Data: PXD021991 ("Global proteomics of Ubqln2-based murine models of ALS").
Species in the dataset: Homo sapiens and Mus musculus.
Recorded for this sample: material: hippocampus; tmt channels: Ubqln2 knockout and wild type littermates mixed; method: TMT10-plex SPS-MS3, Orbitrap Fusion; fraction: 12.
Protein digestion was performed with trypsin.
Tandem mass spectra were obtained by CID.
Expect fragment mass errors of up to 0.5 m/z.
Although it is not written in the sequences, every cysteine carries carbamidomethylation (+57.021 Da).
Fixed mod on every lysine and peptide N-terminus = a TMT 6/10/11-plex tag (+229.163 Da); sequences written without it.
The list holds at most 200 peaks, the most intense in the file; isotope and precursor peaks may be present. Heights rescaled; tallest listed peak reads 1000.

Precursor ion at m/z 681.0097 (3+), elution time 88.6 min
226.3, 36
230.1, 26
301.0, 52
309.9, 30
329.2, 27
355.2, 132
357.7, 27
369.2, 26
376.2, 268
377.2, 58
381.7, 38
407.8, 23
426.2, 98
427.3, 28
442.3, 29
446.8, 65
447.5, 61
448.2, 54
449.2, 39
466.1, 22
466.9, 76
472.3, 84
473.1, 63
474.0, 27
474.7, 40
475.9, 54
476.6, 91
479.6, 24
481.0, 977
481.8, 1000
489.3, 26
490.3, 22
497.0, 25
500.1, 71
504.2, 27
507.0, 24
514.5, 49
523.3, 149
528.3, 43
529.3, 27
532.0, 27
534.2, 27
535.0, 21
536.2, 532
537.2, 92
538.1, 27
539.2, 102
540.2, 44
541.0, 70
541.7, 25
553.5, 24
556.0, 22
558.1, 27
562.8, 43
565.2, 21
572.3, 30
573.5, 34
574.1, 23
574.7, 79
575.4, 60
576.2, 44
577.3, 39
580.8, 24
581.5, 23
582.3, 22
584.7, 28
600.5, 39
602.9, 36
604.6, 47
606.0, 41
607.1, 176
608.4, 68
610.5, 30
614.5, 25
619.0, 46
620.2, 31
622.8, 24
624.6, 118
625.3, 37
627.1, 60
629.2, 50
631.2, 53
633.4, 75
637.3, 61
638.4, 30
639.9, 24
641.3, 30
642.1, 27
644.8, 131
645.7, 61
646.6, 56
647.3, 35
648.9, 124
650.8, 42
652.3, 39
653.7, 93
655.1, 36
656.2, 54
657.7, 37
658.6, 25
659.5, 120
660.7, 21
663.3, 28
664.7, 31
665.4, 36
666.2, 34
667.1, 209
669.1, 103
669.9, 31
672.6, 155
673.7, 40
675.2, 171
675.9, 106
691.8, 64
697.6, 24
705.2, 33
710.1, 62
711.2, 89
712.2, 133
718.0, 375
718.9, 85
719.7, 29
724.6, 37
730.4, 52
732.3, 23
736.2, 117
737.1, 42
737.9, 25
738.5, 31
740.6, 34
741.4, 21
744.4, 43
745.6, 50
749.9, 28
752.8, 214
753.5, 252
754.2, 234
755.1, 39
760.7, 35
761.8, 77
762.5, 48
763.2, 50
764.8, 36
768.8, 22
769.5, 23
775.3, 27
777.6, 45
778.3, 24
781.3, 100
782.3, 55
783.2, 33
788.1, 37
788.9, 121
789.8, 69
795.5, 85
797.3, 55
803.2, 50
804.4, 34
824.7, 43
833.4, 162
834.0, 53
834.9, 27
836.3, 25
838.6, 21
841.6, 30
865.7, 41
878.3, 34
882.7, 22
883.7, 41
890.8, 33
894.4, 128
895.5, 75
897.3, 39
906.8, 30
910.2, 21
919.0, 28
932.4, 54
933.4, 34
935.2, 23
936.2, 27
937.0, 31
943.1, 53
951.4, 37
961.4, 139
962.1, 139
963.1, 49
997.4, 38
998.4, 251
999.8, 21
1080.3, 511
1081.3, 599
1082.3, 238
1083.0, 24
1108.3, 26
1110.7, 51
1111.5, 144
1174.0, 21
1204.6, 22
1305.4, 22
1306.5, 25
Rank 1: CYVELGEPQEACK - 99%
Modified residues: only the fixed ones; Chemical formula: C82[13C]8H143N19[15N]2O28S2; Theoretical neutral mass: 2040.0062 Da; Precursor error: +0.5 ppm; Intensity explained: 30%; Cleavages seen: 9 of 12; Organism: Mus musculus; Observed mass: 2040.007 Da
Labelled peaks: {"376.2": "y(1)", "536.2": "y(2)", "607.1": "y(3)", "736.2": "y(4)", "961.4": "y(6)", "481.0": "y(6)^2+", "652.3": "b(3)", "781.3": "b(4)", "894.4": "b(5)", "951.4": "b(6)", "476.6": "b(6)^2+", "1080.3": "b(7)", "653.7": "b(9)^2+", "718.0": "b(10)^2+", "753.5": "b(11)^2+", "833.4": "b(12)^2+", "472.3": "y(6)-18^2+", "675.2": "precursor-18^3+", "377.2": "y(1) M+1", "537.2": "y(2) M+1", "737.1": "y(4) M+1", "782.3": "b(4) M+1", "895.5": "b(5) M+1"}